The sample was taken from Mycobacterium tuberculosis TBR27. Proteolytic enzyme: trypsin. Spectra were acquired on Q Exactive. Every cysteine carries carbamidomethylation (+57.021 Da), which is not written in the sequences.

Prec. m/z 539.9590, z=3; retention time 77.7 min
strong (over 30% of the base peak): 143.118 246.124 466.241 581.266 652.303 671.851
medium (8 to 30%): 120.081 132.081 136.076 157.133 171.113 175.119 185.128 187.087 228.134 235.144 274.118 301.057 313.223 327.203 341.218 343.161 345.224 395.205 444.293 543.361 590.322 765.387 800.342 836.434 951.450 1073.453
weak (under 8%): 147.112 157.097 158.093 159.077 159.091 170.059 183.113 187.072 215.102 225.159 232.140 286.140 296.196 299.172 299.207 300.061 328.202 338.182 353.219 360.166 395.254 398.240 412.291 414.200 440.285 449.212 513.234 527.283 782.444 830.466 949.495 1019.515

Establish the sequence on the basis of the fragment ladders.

The neutral mass calculated from the precursor m/z 539.9590 and charge 3+ is 1616.855 Da.

y series, read from the C-terminus, starting from water plus a proton (19.018):
y1 175.119: +156.101 = R
y2 338.182: +163.063 = Y
y3 395.205: +57.023 = G
y4 466.241: +71.036 = A
y5 581.266: +115.025 = D
y6 652.303: +71.037 = A
y7 765.387: +113.084 = L/I
y8 836.434: +71.047 = A
y9 951.450: +115.016 = D
MH+ - last y ion: 666.41 = a gap (residues unknown)

With a proton (1.007) as the starting point, the b ladder from the N-terminus reads:
b2 171.113: +170.106 = possibly A + V, or G + L/I (order not shown)
b3 228.134: +57.021 = G
b4 341.218: +113.084 = L/I
b5 440.285: +99.067 = V
b? 782.444: +342.159 = a gap (residues unknown)

Between the cleavages of b 440.285 and y 951.450, by the precursor mass: 227.13 = possibly A + R, or L/I + N, or Q + V (order not shown)

Result: {170.106}GLV{227.13}DALADAGYR, incomplete where a mass is shown. L stands for leucine or isoleucine, which have the same mass.

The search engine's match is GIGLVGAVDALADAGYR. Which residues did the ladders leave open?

Gap 170.106 -> GI (170.106)
Gap 227.13 -> GAV (227.127)
Its calculated mass is 1616.852 Da, and the precursor gives 1616.855.

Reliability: high
Fragment ions: 175.119 y1, 338.182 y2, 395.205 y3, 466.241 y4, 581.266 y5, 652.303 y6, 765.387 y7, 836.434 y8, 951.450 y9, 171.113 b2, 228.134 b3, 341.218 b4, 440.285 b5, 782.444 b9, 158.093 y1-17, 449.212 y4-17, 143.118 a2, 313.223 a4, 412.291 a5, 157.097 VG internal, 157.133 AL-28 internal, 159.077 DA-28 internal, 185.128 AL internal, 187.072 DA internal, 215.102 VD internal, 286.140 AVD internal, 327.203 GLVG internal, 343.161 GAVD internal, 136.076 immonium Y, 328.202 GLVG internal iso1